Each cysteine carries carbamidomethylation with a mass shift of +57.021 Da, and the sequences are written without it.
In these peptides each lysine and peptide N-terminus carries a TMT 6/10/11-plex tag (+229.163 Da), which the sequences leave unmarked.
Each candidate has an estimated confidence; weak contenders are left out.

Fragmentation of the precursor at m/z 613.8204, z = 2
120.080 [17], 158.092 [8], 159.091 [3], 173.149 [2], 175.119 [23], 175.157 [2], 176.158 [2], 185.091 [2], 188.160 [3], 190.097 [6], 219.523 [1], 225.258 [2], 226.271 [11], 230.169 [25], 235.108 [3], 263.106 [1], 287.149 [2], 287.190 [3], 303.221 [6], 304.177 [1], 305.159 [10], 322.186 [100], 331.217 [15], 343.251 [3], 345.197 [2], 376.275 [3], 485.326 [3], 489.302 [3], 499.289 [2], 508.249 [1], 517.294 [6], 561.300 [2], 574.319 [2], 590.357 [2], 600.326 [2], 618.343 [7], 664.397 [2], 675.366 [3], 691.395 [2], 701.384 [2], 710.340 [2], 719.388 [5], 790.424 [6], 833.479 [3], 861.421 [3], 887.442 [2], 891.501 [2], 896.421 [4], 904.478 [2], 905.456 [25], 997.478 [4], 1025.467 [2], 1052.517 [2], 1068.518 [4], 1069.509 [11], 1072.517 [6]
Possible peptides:
1. TWTTADFR (0.99)
Modifications: only the fixed ones | Molecular formula: C53[13C]4H84N13[15N]O16 | Precursor mass error: -2.6 ppm | Intensity explained: 75% | Bonds covered: 7 of 7 | From protein: A-kinase anchor protein 8-like (AKAP8L, Q9ULX6) | Organism: Homo sapiens | Residues the ladder does not order: none
Marked peaks:
175.119: y1
322.186: y2
508.249: y4
710.340: y6
896.421: y7
331.217: b1
517.294: b2
618.343: b3
719.388: b4
790.424: b5
905.456: b6
1052.517: b7
158.092: y1-NH3
304.177: y2-H2O
305.159: y2-NH3
499.289: b2-H2O
600.326: b3-H2O
701.384: b4-H2O
887.442: b6-H2O
303.221: a1
489.302: a2
590.357: a3
691.395: a4
120.080: Imm-F
159.091: Imm-W
230.169: intact tag

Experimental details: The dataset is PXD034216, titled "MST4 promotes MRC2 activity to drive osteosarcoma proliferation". Organism(s): Homo sapiens. Recorded for this sample: strain: SaOS-2; material: osteosarcoma cells; tmt mix: MST4 overexpression and empty vector control, three replicates each. Proteolysis was carried out with trypsin. Fragmentation: HCD; instrument: Orbitrap Fusion.